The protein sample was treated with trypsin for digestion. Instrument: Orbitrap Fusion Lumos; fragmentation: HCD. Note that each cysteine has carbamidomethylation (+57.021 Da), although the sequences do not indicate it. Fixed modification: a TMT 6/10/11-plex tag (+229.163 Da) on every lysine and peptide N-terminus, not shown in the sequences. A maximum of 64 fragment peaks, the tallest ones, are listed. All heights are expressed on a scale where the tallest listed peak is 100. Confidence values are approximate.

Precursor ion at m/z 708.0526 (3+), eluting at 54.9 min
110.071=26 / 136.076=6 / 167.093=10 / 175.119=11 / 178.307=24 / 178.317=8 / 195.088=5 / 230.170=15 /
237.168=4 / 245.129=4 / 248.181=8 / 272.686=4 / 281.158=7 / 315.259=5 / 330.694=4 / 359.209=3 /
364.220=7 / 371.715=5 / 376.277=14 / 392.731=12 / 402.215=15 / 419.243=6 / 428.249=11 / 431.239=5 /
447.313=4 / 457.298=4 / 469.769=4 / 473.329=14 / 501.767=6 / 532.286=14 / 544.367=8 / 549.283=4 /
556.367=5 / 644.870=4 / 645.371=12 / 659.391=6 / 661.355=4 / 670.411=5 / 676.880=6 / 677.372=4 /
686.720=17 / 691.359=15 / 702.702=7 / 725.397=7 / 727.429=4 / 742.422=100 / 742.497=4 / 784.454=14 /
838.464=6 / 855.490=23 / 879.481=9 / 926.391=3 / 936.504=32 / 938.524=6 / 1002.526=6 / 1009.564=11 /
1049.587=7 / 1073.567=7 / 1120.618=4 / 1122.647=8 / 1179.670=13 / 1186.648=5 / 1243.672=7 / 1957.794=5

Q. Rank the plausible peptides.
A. INVNGGAM[+15.9949]AIGHPLGATGAR [very high, 99%]

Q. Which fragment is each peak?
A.
110.071 → immonium H
167.093 → internal GH-CO
175.119 → y1
195.088 → internal GH
230.170 → intact tag
315.259 → a1
371.715 → y8^2+
431.239 → y9-H2O^2+
457.298 → b2
532.286 → y6
556.367 → b3
645.371 → y7
670.411 → b4
686.720 → prec-CH4SO^3+
725.397 → y8-NH3
727.429 → b5
742.422 → y8
784.454 → b6
838.464 → b7-NH3
855.490 → b7
879.481 → y9
936.504 → y10
938.524 → b8-CH4SO
1002.526 → b8
1009.564 → b9-CH4SO
1049.587 → y11
1073.567 → b9
1120.618 → y12
1122.647 → b10-CH4SO
1179.670 → b11-CH4SO
1186.648 → b10
1243.672 → b11

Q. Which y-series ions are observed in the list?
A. y1, y6, y7, y8, y9, y10, y11 and y12.

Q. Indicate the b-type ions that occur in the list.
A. b2, b3, b4, b5, b6, b7, b8, b9, b10 and b11.

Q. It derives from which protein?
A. 3-ketoacyl-CoA thiolase 2, peroxisomal (PED1, Q56WD9), residues 382 to 401.

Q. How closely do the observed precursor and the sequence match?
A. Since the calculated m/z is 708.0511, the error works out to +2.1 ppm.